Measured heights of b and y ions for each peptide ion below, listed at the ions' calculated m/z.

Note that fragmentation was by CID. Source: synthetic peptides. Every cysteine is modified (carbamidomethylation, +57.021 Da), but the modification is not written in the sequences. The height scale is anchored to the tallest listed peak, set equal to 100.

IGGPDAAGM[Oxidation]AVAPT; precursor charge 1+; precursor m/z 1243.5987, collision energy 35
440.214 1 b5
458.261 1 y5
511.251 1 b6
582.288 2 b7
605.296 1 y6
639.310 1 b8
662.318 3 y7
733.355 2 y8
786.345 7 b9
804.392 7 y9
857.382 9 b10
919.419 1 y10
956.451 47 b11
1016.472 12 y11
1027.488 100 b12
1073.493 19 y12
1124.541 6 b13
1130.515 1 y13

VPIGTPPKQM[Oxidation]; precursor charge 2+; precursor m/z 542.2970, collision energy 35
166.053 2 y1
197.128 7 b2
294.112 3 y2
308.660 2 y5++
310.213 7 b3
359.184 1 y6++
367.234 7 b4
387.694 1 y7++
395.745 1 b8++
422.207 3 y3
444.236 1 y8++
459.774 2 b9++
468.282 33 b5
492.763 62 y9++
519.260 6 y4
565.334 1 b6
616.312 100 y5
662.387 1 b7
717.360 10 y6
774.381 34 y7
790.482 8 b8
887.466 17 y8
918.541 4 b9
984.518 1 y9

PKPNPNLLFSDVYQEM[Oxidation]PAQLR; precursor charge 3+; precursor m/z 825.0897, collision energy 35
244.153 2 y4++
267.655 1 b5++
288.203 7 y2
292.679 1 y5++
323.208 1 b3
366.197 3 y6++
381.219 3 b7++
416.262 5 y3
430.718 2 y7++
437.251 2 b4
487.299 4 y4
494.748 6 y8++
511.295 3 b9++
534.303 3 b5
576.279 8 y9++
584.352 77 y5
612.325 25 b11++
625.814 4 y10++
648.346 6 b6
661.859 13 b12++
683.327 4 y11++
726.843 6 y12++
731.387 30 y6
743.390 13 b13++
761.430 19 b7
800.377 8 y13++
807.420 100 b14++
856.919 2 y14++
860.429 34 y7
871.941 29 b15++
874.515 9 b8
913.461 8 y15++
945.459 40 b16++
970.483 3 y16++
988.488 24 y8
1021.583 7 b9
1029.504 12 b18++
1093.533 19 b19++
1108.615 3 b10
1124.557 15 y19++
1150.075 11 b20++
1151.551 29 y9
1188.604 3 y20++
1223.642 6 b11
1250.620 5 y10
1322.710 10 b12
1365.647 2 y11
1452.679 3 y12
1485.774 4 b13
1599.747 1 y13
1613.832 2 b14
1742.875 1 b15
1889.910 1 b16

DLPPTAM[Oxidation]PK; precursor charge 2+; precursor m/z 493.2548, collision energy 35
147.113 1 y1
229.118 2 b2
244.166 9 y2
282.147 1 y5++
326.171 1 b3
379.199 100 y7++
391.201 1 y3
423.224 1 b4
435.741 1 y8++
462.238 4 y4
524.271 1 b5
563.286 1 y5
595.309 1 b6
660.339 3 y6
742.344 1 b7
757.391 7 y7
839.397 3 b8
870.475 1 y8

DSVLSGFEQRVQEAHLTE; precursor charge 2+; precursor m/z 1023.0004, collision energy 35
302.135 1 b3
362.192 1 y3
415.219 2 b4
499.251 11 y4
502.251 2 b5
559.272 1 b6
560.275 1 b10++
570.288 12 y5
605.812 1 y10++
670.334 1 y11++
699.331 6 y6
706.341 2 b7
738.360 5 b13++
772.379 8 y13++
773.878 5 b14++
815.895 12 y14++
827.389 5 y7
835.383 4 b8
842.408 100 b15++
872.437 12 y15++
898.950 87 b16++
921.971 4 y16++
926.458 9 y8
949.474 62 b17++
963.442 2 b9
965.487 39 y17++
1082.559 7 y9
1119.543 9 b10
1210.617 9 y10
1218.611 13 b11
1339.660 8 y11
1346.670 19 b12
1475.713 29 b13
1486.729 2 y12
1543.750 7 y13
1546.750 52 b14
1630.782 7 y14
1683.808 2 b15
1743.866 1 y15
1796.893 1 b16

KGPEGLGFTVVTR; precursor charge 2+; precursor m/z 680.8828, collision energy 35
276.167 4 y2
283.176 1 b3
320.177 1 b7++
375.235 7 y3
390.224 1 y7++
393.711 1 b8++
412.219 6 b4
444.235 1 b9++
469.241 2 b5
474.303 7 y4
475.277 2 y9++
493.769 2 b10++
539.798 1 y10++
543.303 1 b11++
575.351 19 y5
582.325 10 b6
593.827 1 b12++
639.346 3 b7
722.420 19 y6
779.441 100 y7
786.414 4 b8
887.462 3 b9
892.525 20 y8
949.547 67 y9
986.531 6 b10
1078.589 11 y10
1085.599 7 b11
1175.642 11 y11
1186.647 4 b12
1232.663 41 y12